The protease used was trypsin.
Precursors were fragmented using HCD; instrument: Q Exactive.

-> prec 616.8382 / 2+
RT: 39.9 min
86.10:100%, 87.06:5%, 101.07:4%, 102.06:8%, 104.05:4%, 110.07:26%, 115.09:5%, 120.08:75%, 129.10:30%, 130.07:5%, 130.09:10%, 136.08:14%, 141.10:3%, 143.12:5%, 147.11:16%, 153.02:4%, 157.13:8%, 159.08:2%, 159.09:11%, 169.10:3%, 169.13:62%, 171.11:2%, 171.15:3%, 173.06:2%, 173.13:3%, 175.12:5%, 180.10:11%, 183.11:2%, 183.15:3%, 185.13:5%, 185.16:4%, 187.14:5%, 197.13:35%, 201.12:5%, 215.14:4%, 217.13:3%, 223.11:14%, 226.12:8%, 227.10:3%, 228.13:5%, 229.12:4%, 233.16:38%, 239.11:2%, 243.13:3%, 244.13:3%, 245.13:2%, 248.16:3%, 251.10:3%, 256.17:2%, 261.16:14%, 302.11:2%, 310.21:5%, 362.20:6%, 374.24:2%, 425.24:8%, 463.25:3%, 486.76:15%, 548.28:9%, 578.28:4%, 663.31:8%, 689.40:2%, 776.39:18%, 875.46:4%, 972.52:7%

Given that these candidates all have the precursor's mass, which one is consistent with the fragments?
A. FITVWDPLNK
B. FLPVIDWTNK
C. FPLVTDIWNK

Option B: FLPVIDWTNK. Count the b and y ions that match: 6 for A, 9 for B and 6 for C.

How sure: 0.99
Labelled peaks:
immonium L/I: 86.10
immonium N: 87.06
immonium F: 120.08
y1-H2O: 129.10
y1-NH3: 130.09
y1: 147.11
immonium W: 159.09
internal PV-CO: 169.13
internal PV: 197.13
internal ID-CO: 201.12
internal ID: 229.12
a2: 233.16
y2-NH3: 244.13
b2: 261.16
internal DW: 302.11
internal LPV: 310.21
y3: 362.20
internal PVID: 425.24
y8++: 486.76
y4: 548.28
y5: 663.31
y6: 776.39
y7: 875.46
b8: 972.52